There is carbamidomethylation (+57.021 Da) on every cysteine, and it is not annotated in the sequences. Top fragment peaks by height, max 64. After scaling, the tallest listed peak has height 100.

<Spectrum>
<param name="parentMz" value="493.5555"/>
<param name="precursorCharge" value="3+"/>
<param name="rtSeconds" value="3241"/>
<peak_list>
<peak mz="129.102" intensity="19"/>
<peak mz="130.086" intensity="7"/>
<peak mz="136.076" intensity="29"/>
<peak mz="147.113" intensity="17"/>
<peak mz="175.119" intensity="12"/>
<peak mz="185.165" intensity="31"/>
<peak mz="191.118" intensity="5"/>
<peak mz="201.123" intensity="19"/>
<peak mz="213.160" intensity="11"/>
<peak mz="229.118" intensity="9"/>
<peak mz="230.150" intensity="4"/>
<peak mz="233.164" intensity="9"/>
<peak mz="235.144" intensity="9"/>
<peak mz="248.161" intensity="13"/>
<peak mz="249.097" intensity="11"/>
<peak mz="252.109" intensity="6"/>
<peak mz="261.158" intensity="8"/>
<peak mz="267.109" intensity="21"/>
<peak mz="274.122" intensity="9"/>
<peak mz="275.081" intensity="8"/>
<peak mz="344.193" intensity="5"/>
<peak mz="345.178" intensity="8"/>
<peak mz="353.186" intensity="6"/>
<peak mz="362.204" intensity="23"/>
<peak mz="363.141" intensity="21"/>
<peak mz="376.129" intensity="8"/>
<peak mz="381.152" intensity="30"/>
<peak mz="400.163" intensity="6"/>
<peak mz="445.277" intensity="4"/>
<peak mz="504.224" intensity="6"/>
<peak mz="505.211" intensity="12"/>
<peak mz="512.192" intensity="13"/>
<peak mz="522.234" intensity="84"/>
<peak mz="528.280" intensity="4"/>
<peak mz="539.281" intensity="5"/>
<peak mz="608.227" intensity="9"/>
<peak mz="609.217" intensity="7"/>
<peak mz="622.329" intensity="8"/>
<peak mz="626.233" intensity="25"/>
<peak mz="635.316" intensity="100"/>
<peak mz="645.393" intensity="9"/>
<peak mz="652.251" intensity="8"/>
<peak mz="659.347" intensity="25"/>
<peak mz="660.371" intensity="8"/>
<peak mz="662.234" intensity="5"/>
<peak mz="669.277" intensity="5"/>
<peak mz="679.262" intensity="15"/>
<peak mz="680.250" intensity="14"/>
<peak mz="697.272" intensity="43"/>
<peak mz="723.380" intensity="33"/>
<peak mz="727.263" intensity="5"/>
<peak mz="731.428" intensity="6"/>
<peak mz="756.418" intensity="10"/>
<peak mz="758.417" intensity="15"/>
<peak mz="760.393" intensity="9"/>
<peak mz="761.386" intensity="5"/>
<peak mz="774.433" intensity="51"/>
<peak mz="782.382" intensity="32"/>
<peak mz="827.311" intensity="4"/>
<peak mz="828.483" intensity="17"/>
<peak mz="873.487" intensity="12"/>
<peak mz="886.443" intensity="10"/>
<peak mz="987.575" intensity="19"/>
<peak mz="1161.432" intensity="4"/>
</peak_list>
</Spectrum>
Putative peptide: EHNMNAFLCNTK 0.99
Modified residues: only the fixed ones
Elemental formula: C61H95N19O20S2
Calculated monoisotopic mass: 1477.6442 Da
Precursor error: +0.3 ppm
Measured neutral mass: 1477.645 Da
Order not fixed by the main ion series: E1-H2
Ion assignments:
- y1-H2O, 129.102
- y1-NH3, 130.086
- y1, 147.113
- y2-H2O, 230.150
- internal-FL-CO, 233.164
- y2, 248.161
- b2-H2O, 249.097
- internal-HN, 252.109
- internal-FL, 261.158
- b2, 267.109
- internal-LC, 274.122
- internal-CN, 275.081
- y3-H2O, 344.193
- y3-NH3, 345.178
- y3, 362.204
- b3-H2O, 363.141
- internal-CNT, 376.129
- b3, 381.152
- y4-H2O, 504.224
- y4-NH3, 505.211
- b4, 512.192
- y4, 522.234
- b5-H2O, 608.227
- b5, 626.233
- y5, 635.316
- a6, 669.277
- b6-H2O, 679.262
- b6-NH3, 680.250
- b6, 697.272
- y6, 782.382
- b7-NH3, 827.311

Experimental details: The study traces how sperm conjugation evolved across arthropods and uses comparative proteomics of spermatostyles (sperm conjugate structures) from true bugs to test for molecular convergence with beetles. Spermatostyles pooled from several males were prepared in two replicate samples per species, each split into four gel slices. Recorded for this sample: organism: Cuerna striata; material: spermatostyles (pooled from several males); extract: SDS-PAGE gel slice, in-gel tryptic digest; fraction: gel slice 2. Digested with trypsin. The experiment used Orbitrap Fusion Lumos as its mass spectrometer.